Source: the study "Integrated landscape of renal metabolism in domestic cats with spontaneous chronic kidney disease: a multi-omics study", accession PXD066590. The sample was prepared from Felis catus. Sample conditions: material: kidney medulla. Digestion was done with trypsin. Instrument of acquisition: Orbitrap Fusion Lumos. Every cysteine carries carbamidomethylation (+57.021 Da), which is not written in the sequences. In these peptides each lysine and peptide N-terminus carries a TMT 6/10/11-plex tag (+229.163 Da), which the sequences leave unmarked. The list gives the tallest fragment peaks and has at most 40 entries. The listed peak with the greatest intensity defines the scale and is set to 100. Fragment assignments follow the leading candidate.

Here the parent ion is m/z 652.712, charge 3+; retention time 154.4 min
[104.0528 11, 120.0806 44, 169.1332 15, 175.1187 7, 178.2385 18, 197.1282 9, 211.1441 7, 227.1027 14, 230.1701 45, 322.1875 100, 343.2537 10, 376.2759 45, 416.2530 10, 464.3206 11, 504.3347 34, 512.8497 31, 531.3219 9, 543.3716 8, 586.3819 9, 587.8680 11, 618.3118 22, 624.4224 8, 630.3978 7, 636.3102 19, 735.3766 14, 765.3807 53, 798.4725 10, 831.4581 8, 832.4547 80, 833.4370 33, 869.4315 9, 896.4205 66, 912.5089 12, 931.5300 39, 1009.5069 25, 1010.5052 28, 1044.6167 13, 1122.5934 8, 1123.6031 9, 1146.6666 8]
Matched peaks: Imm-F = 120.0806 | whole tag = 230.1701 | b1 = 343.2537 | y1 = 376.2759 | y2 = 504.3347 | b3 = 543.3716 | b4 = 630.3978 | y4 = 798.4725 | b6 = 832.4547 | y5 = 912.5089 | b7 = 931.5300 | b8 = 1044.6167
Sequence: LLSSSDVLNFFQK
ID confidence: 99%
Lower-ranked matches: n/a
PTMs: only the fixed ones
Monoisotopic mass: 1955.1134 Da
Backbone bonds with an ion: 9 of 12
Source protein: Kynurenine 3-monooxygenase (KMO, A0ABI7WF44)
Neutral mass: 1955.114 Da
Residues whose order the peaks leave open: L2-S3, S5-D6